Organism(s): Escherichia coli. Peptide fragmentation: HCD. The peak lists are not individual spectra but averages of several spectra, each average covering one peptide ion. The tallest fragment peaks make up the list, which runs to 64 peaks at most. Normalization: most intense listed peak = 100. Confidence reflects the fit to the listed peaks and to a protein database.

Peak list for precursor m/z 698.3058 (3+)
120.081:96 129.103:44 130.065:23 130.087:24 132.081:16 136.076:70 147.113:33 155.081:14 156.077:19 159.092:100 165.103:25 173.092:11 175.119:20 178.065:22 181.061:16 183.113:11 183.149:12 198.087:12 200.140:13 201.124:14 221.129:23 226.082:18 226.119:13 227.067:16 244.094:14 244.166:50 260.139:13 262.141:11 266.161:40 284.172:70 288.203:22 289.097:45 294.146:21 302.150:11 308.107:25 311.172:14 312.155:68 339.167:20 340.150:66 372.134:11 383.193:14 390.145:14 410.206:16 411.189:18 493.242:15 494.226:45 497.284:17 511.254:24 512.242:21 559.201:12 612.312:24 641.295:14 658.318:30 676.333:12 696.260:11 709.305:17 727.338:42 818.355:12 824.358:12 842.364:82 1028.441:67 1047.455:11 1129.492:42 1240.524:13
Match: QN[Deamidated]LATFC[Carbamidomethyl]QTWDDDNVHK
Reliability: very strong
Not ruled out: none in contention
Formula: C89H129N25O32S
Explained intensity: 62%
Cleavages seen: 10 of 16
Residues whose order the peaks leave open: Q1-N2, L3-F6, C7-Q8, N14-V15
Peak annotations:
120.081: imm(F)
129.103: y1-H2O
130.087: y1-NH3
147.113: y1
155.081: AT-H2O internal
159.092: imm(W)
173.092: AT internal
226.082: b2-H2O
227.067: b2-NH3
244.094: b2
266.161: y2-H2O
284.172: y2
289.097: C[Carbamidomethyl]Q internal
308.107: FC[Carbamidomethyl] internal
339.167: b3-H2O
340.150: b3-NH3
372.134: C[Carbamidomethyl]QT-H2O internal
390.145: C[Carbamidomethyl]QT internal
410.206: b4-H2O
411.189: b4-NH3
497.284: y4
511.254: b5-H2O
612.312: y5
658.318: b6-H2O
676.333: b6
727.338: y6
818.355: b7-H2O
824.358: y7-H2O
842.364: y7
1028.441: y8
1047.455: b9-H2O
1129.492: y9
1240.524: y10-NH3